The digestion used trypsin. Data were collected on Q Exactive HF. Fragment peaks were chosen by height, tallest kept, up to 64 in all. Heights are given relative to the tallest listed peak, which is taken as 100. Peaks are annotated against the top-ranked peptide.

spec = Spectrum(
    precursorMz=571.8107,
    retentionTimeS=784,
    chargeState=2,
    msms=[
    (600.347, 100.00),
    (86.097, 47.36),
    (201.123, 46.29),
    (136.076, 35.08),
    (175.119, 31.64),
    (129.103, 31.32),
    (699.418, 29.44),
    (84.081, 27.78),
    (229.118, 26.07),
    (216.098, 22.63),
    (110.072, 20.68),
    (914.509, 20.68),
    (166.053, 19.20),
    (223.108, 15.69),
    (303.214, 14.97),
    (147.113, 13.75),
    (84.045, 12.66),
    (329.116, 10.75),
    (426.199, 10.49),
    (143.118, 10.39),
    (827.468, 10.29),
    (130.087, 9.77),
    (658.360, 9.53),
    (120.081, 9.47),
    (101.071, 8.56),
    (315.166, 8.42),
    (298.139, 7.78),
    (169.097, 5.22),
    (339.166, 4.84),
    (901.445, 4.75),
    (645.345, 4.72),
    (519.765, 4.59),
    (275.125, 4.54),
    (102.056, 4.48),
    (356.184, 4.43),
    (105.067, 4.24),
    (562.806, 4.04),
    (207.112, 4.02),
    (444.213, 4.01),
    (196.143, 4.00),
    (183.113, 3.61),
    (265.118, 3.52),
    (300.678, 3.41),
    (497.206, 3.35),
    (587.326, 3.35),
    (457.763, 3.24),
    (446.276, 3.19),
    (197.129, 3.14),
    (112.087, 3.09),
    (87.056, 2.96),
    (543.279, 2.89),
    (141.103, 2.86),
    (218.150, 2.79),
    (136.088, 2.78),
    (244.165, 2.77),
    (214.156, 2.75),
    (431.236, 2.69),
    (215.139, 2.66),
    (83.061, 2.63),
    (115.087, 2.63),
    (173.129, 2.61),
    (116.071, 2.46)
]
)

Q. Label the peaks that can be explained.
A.
y(1): 175.12
y(2): 303.21
y(5): 600.35
y(5)²⁺: 300.68
y(6): 699.42
y(7): 827.47
y(8): 914.51
y(8)²⁺: 457.76
b(2): 229.12
b(4): 444.21
b(5): 543.28
b(3)-H2O: 298.14
b(4)-H2O: 426.20
a(2): 201.12
parent-H2O²⁺: 562.81
int PA-CO: 141.10
int PA: 169.10
int VP: 197.13
int SQ: 216.10
int SQV: 315.17
imm. E-H2O: 84.05
imm. K-NH3: 84.08
imm. L/I: 86.10
imm. Q: 101.07
imm. E: 102.06
imm. R-NH3: 112.09

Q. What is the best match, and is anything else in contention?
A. DLSQVPAEKR
Match confidence: 0.99
Not ruled out: nothing close

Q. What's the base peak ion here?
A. m/z 600.347 = y(5); the last 5 residues (PAEKR), charge 1+.